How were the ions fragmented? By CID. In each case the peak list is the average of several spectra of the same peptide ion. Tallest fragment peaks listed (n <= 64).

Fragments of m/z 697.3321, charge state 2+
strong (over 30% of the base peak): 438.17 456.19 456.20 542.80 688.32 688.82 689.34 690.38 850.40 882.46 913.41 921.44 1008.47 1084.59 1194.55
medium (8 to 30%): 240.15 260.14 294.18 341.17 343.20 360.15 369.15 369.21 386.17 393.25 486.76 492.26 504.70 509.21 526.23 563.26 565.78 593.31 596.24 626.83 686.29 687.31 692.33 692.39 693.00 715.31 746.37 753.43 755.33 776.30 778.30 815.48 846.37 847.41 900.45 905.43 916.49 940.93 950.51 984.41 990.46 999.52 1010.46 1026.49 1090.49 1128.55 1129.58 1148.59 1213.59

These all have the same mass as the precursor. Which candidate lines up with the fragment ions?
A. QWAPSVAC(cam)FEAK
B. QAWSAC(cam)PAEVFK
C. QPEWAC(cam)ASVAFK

Option B, QAWSAC(cam)PAEVFK.

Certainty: 0.99
Fragment annotation: [(294.18, "y2"), (369.15, "b3-NH3"), (386.17, "b3"), (393.25, "y3"), (456.19, "b4-NH3"), (526.23, "b5-H2O"), (593.31, "y5"), (686.29, "b6-H2O"), (688.32, "precursor-H2O^2+"), (688.82, "precursor-NH3^2+"), (690.38, "y6"), (850.40, "y7"), (921.44, "y8"), (984.41, "b9-NH3"), (990.46, "y9-H2O"), (1008.47, "y9"), (1194.55, "y10")]